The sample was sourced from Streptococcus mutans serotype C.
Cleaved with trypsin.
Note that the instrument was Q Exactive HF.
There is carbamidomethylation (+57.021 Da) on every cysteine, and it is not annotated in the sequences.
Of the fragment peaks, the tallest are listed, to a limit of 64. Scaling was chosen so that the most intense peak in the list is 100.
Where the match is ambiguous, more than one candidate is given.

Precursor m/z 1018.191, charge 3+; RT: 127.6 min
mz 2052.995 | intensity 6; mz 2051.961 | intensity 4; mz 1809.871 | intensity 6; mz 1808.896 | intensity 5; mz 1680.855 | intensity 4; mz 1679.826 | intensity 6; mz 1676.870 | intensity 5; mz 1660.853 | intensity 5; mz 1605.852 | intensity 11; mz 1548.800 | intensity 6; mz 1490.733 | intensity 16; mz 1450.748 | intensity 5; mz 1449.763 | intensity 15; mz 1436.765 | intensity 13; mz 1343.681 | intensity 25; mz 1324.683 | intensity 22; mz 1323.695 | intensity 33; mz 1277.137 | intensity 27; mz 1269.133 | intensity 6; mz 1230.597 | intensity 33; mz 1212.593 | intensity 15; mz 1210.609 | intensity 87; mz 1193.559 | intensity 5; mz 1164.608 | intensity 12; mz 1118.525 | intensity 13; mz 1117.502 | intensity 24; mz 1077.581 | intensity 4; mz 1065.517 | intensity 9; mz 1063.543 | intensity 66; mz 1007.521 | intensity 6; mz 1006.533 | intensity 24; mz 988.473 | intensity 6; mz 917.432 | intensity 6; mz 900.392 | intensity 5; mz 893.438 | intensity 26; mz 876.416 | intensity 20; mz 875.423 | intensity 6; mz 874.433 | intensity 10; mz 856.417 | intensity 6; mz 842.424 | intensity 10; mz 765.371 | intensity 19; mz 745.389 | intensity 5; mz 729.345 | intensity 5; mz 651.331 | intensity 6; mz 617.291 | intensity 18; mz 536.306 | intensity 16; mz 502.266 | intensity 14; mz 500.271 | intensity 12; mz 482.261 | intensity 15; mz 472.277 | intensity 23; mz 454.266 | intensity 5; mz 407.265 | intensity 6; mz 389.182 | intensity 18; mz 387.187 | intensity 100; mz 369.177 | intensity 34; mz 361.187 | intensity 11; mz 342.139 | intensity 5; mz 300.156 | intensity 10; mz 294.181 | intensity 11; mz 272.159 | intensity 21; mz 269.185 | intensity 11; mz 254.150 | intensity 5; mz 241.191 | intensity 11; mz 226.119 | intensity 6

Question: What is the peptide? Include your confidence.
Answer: SIADIPAGYIDKENELIFGIQNDELFK (very high, 99%)

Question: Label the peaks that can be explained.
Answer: {"226.119": "int(PAG)", "254.150": "b3-H2O+", "272.159": "b3+", "294.181": "y2+", "300.156": "int(IAD)", "369.177": "b4-H2O+", "387.187": "b4+", "389.182": "int(PAGY)", "407.265": "y3+", "472.277": "a5+", "482.261": "b5-H2O+", "500.271": "b5+", "502.266": "int(PAGYI)", "536.306": "y4+", "617.291": "int(PAGYID)", "651.331": "y5+", "765.371": "y6+", "856.417": "b16-H2O++", "875.423": "y7-H2O+", "876.416": "y7-NH3+", "893.438": "y7+", "1006.533": "y8+", "1063.543": "y9+", "1164.608": "y19++", "1210.609": "y10+", "1277.137": "y22++", "1323.695": "y11+", "1324.683": "y23-H2O++", "1436.765": "y12+", "1548.800": "y13-NH3+", "1808.896": "y15+"}

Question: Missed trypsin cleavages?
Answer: Missed after K12; count 1.

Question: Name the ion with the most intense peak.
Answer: The annotation at m/z 387.187 is b4+, which stands for the first 4 residues (SIAD), charge 1+.

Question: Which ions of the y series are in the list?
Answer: y2, y3, y4, y5, y6, y7, y8, y9, y10, y11, y12, y15, y19 and y22.

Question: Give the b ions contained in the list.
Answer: b3, b4 and b5.